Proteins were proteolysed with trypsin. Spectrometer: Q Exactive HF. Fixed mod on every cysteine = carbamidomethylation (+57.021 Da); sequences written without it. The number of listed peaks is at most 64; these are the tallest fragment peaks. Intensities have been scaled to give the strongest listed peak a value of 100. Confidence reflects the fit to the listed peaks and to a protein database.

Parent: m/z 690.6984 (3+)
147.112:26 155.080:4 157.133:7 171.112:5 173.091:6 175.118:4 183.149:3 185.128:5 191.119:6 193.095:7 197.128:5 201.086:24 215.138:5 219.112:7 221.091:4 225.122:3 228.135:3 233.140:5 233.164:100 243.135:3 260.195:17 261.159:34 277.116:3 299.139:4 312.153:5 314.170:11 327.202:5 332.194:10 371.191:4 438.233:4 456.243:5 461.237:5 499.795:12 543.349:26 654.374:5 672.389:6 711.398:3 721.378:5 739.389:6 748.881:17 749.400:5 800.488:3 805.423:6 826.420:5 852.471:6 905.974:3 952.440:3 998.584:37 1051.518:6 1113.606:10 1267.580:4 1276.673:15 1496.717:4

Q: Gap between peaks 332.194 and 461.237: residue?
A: The residue mass of glutamate (E) is 129.043, which matches the gap of 129.043.

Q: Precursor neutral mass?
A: In daltons, 2069.073, from (m/z − 1.00728) × 3.

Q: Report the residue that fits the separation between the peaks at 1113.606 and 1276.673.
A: gap=163.067; residue=tyrosine (Y); residue mass=163.063

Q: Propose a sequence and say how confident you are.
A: FIAEIGYYDPTKEPSVIK [0.99]

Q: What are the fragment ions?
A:
- 147.112: y1
- 157.133: internal IA-CO
- 171.112: internal IG
- 173.091: internal AE-CO
- 185.128: internal IA
- 193.095: internal GY-CO
- 201.086: internal AE
- 215.138: y4-NH3^2
- 221.091: internal GY
- 225.122: internal EI-H2O
- 233.164: a2
- 243.135: internal EI
- 260.195: y2
- 261.159: b2
- 314.170: internal IAE
- 327.202: internal PTK
- 332.194: b3
- 371.191: internal AEIG
- 456.243: internal PTKE
- 461.237: b4
- 499.795: y9^2
- 543.349: y5
- 654.374: y6-H2O
- 672.389: y6
- 748.881: y13^2
- 800.488: y7
- 805.423: y14^2
- 998.584: y9
- 1113.606: y10
- 1276.673: y11